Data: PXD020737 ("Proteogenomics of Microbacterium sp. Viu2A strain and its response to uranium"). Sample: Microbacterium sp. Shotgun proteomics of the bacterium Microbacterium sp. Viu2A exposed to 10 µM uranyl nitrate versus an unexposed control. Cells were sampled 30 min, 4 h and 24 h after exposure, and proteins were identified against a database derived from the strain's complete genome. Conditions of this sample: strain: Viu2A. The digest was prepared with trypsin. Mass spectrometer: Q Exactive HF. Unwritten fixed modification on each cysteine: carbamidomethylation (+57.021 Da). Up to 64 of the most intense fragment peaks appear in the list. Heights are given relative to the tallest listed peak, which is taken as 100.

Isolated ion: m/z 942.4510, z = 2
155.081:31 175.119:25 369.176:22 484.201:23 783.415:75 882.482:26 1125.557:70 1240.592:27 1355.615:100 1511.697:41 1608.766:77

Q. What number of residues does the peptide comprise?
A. 17 residues.

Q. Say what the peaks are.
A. 175.119 -> y1 | 783.415 -> y6 | 882.482 -> y7 | 1125.557 -> y9 | 1240.592 -> y10 | 1355.615 -> y11 | 1511.697 -> y13 | 1608.766 -> y14 | 155.081 -> int(PG) | 369.176 -> int(PGVD) | 484.201 -> int(PGVDD)

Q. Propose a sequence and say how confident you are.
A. GAFPGVDDNEVYNFLAR
Conf.: secure, 99%

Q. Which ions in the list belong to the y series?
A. y1, y6, y7, y9, y10, y11, y13 and y14.